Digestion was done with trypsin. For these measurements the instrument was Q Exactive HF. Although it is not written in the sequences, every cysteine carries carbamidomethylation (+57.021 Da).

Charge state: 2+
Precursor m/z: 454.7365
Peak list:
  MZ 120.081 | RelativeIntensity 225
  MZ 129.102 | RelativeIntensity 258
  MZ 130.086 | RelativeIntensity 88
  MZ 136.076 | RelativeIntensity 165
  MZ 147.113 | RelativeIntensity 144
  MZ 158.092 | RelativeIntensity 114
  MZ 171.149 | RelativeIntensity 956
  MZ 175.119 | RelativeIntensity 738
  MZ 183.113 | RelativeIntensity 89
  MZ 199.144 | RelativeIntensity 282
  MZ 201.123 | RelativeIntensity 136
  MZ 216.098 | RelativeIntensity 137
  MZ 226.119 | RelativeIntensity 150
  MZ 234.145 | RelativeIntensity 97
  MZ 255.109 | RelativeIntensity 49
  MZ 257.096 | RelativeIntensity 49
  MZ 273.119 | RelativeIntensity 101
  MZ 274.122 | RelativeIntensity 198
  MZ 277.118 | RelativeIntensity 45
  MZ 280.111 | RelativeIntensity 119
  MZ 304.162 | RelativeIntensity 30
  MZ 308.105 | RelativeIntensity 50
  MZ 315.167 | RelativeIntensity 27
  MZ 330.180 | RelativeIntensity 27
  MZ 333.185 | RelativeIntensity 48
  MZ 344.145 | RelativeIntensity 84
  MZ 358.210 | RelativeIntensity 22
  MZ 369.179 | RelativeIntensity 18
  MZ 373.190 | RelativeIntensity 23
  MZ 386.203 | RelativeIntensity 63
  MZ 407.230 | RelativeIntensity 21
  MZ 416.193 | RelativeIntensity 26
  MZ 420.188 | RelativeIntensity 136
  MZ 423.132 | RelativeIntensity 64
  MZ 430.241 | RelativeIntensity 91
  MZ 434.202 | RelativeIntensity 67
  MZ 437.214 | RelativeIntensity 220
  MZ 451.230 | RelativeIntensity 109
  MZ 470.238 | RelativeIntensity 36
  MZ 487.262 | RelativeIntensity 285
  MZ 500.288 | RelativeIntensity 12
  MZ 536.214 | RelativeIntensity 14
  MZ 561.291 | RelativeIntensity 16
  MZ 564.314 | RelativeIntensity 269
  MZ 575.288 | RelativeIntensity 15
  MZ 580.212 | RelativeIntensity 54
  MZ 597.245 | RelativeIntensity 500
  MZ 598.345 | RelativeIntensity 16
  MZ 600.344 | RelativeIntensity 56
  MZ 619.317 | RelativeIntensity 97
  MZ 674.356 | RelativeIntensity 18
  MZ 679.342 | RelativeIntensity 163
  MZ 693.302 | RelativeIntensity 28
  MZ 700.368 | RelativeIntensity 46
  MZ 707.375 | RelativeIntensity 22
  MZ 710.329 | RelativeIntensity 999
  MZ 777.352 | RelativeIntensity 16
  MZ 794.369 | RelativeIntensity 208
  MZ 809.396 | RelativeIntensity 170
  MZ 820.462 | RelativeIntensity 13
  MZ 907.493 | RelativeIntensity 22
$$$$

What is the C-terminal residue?
Arginine, written R.

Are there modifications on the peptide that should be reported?
Nope.

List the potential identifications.
- VVLCFDR: 0.99

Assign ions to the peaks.
120.081 -> immonium F, 158.092 -> y1-NH3+, 171.149 -> a2+, 175.119 -> y1+, 199.144 -> b2+, 273.119 -> y2-NH3+, 274.122 -> LC internal, 280.111 -> CF-CO internal, 308.105 -> CF internal, 373.190 -> VLC internal, 420.188 -> y3-NH3+, 423.132 -> CFD internal, 437.214 -> y3+, 536.214 -> LCFD internal, 580.212 -> y4-NH3+, 597.245 -> y4+, 693.302 -> y5-NH3+, 710.329 -> y5+, 809.396 -> y6+

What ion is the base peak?
Assignment for m/z 710.329: y5+, i.e. the last 5 residues (LCFDR), charge 1+.